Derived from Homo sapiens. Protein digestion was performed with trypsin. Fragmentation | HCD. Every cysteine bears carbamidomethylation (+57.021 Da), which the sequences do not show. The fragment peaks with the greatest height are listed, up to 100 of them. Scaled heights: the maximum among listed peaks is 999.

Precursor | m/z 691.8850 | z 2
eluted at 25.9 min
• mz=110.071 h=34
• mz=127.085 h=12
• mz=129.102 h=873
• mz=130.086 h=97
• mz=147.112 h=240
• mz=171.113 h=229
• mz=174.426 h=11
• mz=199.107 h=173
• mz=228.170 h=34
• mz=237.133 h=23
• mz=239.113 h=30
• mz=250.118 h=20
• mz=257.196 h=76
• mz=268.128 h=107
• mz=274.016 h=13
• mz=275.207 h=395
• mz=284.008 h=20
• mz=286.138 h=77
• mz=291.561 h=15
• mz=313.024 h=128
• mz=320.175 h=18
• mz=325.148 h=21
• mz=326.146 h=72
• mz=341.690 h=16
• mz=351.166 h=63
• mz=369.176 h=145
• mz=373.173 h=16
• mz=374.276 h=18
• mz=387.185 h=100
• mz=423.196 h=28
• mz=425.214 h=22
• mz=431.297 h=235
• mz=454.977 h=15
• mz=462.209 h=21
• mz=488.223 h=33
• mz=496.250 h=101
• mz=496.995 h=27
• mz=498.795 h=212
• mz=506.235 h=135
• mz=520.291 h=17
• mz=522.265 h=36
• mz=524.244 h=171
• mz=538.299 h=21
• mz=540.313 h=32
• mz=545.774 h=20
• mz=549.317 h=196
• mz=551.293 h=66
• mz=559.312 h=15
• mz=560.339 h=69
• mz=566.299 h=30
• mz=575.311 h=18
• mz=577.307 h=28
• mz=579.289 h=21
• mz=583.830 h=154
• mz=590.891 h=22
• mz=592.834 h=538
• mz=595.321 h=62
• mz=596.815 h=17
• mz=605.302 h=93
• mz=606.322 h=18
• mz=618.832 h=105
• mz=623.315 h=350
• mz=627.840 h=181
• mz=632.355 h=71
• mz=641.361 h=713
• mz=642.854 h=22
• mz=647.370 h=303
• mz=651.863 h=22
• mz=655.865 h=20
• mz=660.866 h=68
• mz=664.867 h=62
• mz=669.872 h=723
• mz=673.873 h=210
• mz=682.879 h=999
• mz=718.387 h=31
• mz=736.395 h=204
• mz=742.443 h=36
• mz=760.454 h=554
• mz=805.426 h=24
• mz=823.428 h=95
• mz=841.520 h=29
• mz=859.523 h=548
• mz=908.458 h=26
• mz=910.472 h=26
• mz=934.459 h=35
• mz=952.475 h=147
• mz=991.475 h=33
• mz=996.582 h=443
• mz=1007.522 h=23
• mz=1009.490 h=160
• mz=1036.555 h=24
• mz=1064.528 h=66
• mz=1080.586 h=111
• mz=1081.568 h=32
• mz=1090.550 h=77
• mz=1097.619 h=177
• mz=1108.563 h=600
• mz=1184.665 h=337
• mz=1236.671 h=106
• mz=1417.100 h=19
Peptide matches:
- TPSTHVLSEGVKK - 99%
Modifications: none
Chemical formula: C60H103N17O20
Monoisotopic mass: 1381.7565 Da
Mass error: -0.8 ppm
Order not fixed by the main ion series: none
Interpreted peaks:
| m/z | ion |
|---|---|
| 147.112 | y(1)+ |
| 275.207 | y(2)+ |
| 374.276 | y(3)+ |
| 431.297 | y(4)+ |
| 560.339 | y(5)+ |
| 647.370 | y(6)+ |
| 760.454 | y(7)+ |
| 859.523 | y(8)+ |
| 996.582 | y(9)+ |
| 498.795 | y(9)++ |
| 1097.619 | y(10)+ |
| 549.317 | y(10)++ |
| 1184.665 | y(11)+ |
| 592.834 | y(11)++ |
| 641.361 | y(12)++ |
| 199.107 | b(2)+ |
| 286.138 | b(3)+ |
| 387.185 | b(4)+ |
| 524.244 | b(5)+ |
| 623.315 | b(6)+ |
| 736.395 | b(7)+ |
| 823.428 | b(8)+ |
| 952.475 | b(9)+ |
| 1009.490 | b(10)+ |
| 1108.563 | b(11)+ |
| 618.832 | b(12)++ |
| 129.102 | y(1)-H2O+ |
| 130.086 | y(1)-NH3+ |
| 257.196 | y(2)-H2O+ |
| 742.443 | y(7)-H2O+ |
| 841.520 | y(8)-H2O+ |
| 540.313 | y(10)-H2O++ |
| 583.830 | y(11)-H2O++ |
| 632.355 | y(12)-H2O++ |
| 268.128 | b(3)-H2O+ |
| 369.176 | b(4)-H2O+ |
| 506.235 | b(5)-H2O+ |
| 605.302 | b(6)-H2O+ |
| 718.387 | b(7)-H2O+ |
| 805.426 | b(8)-H2O+ |
| 934.459 | b(9)-H2O+ |
| 991.475 | b(10)-H2O+ |
| 496.250 | b(10)-H2O++ |
| 1090.550 | b(11)-H2O+ |
| 545.774 | b(11)-H2O++ |
| 171.113 | a(2)+ |
| 595.321 | a(6)+ |
| 682.879 | precursor-H2O++ |
| 228.170 | int(VK) |
| 237.133 | int(HV) |
| 239.113 | int(TH) |
| 326.146 | int(STH) |
| 373.173 | int(SEGV) |
| 423.196 | int(PSTH) |
| 425.214 | int(STHV) |
| 522.265 | int(PSTHV) |
| 110.071 | imm(H) |